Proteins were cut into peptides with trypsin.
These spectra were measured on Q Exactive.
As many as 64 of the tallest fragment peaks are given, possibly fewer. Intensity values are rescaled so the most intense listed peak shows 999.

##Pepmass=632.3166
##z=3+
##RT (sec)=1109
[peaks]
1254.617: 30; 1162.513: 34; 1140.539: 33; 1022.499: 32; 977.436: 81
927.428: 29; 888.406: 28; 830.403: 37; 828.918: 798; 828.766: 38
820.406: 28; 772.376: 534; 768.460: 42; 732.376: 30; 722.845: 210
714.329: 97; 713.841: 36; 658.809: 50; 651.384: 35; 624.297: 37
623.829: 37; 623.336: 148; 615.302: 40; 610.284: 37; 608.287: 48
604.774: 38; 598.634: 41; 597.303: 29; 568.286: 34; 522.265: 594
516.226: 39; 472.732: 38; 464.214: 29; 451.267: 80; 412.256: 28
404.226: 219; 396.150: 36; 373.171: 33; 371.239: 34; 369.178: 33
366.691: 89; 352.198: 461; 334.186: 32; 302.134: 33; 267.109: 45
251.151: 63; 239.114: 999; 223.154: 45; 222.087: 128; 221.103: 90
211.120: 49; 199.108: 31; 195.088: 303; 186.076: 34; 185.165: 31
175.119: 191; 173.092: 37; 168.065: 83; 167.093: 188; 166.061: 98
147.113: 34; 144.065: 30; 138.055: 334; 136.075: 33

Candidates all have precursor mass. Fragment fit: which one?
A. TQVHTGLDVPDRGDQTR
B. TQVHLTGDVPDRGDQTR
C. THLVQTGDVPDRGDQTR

Option C. Series b and y, matched ions: 6 for A, 8 for B and 14 for C.

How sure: very high, 99%
Matched peaks:
239.114 → b2
828.918 → y15++
522.265 → y9++
772.376 → y14++
352.198 → b3
404.226 → y3
722.845 → y13++
175.119 → y1
714.329 → y13-NH3++
221.103 → b2-H2O
366.691 → y6++
451.267 → b4
251.151 → int. HL
658.809 → y12++
211.120 → a2
608.287 → y11++
223.154 → int. HL-CO
598.634 → y16+++
472.732 → y8++
713.841 → y13-H2O++
369.178 → int. GDVP
1140.539 → y10-H2O
373.171 → int. TGDV
334.186 → b3-H2O
732.376 → y6
464.214 → y8-NH3++
927.428 → y8-NH3
820.406 → y15-NH3++